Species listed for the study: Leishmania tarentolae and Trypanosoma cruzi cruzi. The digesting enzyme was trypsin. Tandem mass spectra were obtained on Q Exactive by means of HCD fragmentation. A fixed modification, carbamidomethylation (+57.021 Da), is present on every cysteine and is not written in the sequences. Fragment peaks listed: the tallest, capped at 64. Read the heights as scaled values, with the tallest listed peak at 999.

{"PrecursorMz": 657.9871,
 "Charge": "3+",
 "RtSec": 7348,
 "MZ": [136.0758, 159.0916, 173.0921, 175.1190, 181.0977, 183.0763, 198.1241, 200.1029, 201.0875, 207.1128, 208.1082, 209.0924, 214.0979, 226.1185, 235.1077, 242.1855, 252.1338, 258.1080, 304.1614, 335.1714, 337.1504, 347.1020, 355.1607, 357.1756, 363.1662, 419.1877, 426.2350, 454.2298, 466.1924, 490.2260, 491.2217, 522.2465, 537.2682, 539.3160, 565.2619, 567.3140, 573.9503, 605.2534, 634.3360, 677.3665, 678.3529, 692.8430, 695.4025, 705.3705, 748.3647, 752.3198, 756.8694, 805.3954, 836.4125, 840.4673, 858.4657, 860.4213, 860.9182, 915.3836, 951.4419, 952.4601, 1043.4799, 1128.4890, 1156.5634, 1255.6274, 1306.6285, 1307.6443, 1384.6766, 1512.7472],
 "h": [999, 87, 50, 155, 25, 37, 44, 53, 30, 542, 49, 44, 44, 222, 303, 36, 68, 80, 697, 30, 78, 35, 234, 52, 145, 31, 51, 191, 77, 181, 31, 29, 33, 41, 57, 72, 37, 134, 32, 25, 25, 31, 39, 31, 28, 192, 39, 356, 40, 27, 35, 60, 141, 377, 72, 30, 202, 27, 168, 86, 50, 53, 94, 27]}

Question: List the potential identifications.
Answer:
- YAQPQEVLKYFDADER	high, 99%

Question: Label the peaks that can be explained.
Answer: {"Imm-Y": 136.0758, "y1": 175.1190, "int QP-CO": 198.1241, "int AQ": 200.1029, "a2": 207.1128, "int QP": 226.1185, "b2": 235.1077, "int LK": 242.1855, "int QE": 258.1080, "y2": 304.1614, "a3": 335.1714, "int PQE-H2O": 337.1504, "int PQE": 355.1607, "int QEV": 357.1756, "b3": 363.1662, "y3": 419.1877, "int PQEV": 454.2298, "y4": 490.2260, "y8²⁺": 522.2465, "y13³⁺": 537.2682, "int PQEVL": 567.3140, "y5": 605.2534, "y11²⁺": 692.8430, "y6": 752.3198, "y12²⁺": 756.8694, "y13²⁺": 805.3954, "y14-H2O²⁺": 860.4213, "y14-NH3²⁺": 860.9182, "y7": 915.3836, "y8": 1043.4799, "y9": 1156.5634, "y10": 1255.6274, "y11": 1384.6766}